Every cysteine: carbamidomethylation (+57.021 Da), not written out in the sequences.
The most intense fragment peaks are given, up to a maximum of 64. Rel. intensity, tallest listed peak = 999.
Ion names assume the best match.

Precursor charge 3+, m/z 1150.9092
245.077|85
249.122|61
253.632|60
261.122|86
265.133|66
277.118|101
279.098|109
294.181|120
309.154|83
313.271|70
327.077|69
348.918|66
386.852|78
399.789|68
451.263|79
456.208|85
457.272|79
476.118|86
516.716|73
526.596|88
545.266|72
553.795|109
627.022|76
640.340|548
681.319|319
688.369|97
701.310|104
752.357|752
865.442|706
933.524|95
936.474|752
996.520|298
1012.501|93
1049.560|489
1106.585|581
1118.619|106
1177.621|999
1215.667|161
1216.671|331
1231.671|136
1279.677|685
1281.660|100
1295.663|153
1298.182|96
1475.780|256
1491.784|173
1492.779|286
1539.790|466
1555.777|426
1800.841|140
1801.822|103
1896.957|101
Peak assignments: 245.077 is int DE; 261.122 is int PY; 279.098 is int YD; 451.263 is y3+; 456.208 is int PSVGD; 553.795 is b11++; 681.319 is b6+; 688.369 is b14++; 752.357 is b7+; 865.442 is b8+; 936.474 is b9+; 1012.501 is y8+; 1049.560 is b10+; 1106.585 is b11+; 1177.621 is b12+; 1295.663 is y11+; 1555.777 is y13+
Top hit: DILDSHAIALGAPTIYDEPYPSVGDLLM[Dioxidation]YLR
Chance of being right: 35%
Measured neutral mass: 3449.706 Da

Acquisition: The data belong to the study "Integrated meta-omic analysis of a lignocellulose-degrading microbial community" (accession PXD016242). A cellulose-degrading, methane-producing microbial consortium (SEM1b) enriched from a biogas reactor was grown on spruce cellulose and sampled over its life cycle at eight time points in triplicate flasks. Metaproteomics, with metatranscriptomics and metabolomics, was used to estimate absolute protein and RNA levels and protein-to-RNA ratios per population over time. Recorded for this sample: organism: SEM1b microbial consortium (Ruminiclostridium thermocellum, Coprothermobacter proteolyticus, Methanothermobacter thermautotrophicus and others); material: cells from culture; medium: spruce cellulose medium; time: 13 h. Proteolytic enzyme: trypsin. For these measurements the instrument was Q Exactive and fragmentation was done by HCD.